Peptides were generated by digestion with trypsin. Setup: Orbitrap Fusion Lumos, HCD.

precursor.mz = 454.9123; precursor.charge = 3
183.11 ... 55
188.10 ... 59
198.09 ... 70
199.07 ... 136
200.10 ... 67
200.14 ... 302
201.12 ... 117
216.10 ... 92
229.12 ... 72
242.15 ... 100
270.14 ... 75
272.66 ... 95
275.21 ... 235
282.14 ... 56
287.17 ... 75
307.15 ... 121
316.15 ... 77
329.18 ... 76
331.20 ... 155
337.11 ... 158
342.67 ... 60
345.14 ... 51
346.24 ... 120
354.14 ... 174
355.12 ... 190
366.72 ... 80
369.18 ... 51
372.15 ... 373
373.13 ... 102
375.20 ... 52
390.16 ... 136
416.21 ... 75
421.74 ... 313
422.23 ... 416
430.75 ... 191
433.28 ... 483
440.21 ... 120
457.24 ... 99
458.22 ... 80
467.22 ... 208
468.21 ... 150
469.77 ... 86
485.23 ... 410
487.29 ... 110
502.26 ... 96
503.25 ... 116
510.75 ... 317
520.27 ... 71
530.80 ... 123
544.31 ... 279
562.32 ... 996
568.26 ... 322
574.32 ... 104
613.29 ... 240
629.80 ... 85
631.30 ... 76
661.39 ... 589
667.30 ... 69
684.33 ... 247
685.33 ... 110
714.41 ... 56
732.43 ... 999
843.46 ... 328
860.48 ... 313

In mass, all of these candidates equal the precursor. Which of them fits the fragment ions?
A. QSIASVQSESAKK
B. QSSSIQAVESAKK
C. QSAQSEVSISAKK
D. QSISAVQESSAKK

QSSSIQAVESAKK, option B.

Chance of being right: 0.99
Interpreted peaks:
732.43 → y7
562.32 → y5
661.39 → y6
433.28 → y4
422.23 → y8-NH3^2
485.23 → b5-H2O
372.15 → b4-H2O
843.46 → y8-NH3
421.74 → y8-H2O^2
860.48 → y8
200.14 → internal AK
544.31 → y5-H2O
684.33 → b7-H2O
613.29 → b6-H2O
275.21 → y2
430.75 → y8^2
331.20 → y6^2
390.16 → b4
199.07 → b2-NH3
530.80 → y10^2
346.24 → y3
201.12 → internal SI
503.25 → b5
487.29 → y9^2
574.32 → y11^2
373.13 → b4-NH3
242.15 → internal IQ
272.66 → y5-H2O^2
216.10 → b2
366.72 → y7^2
631.30 → b6
329.18 → internal SIQ
287.17 → internal SAK
416.21 → internal SSIQ
229.12 → internal VE
198.09 → b2-H2O
200.10 → internal QA
188.10 → a2
714.41 → y7-H2O
183.11 → internal SI-H2O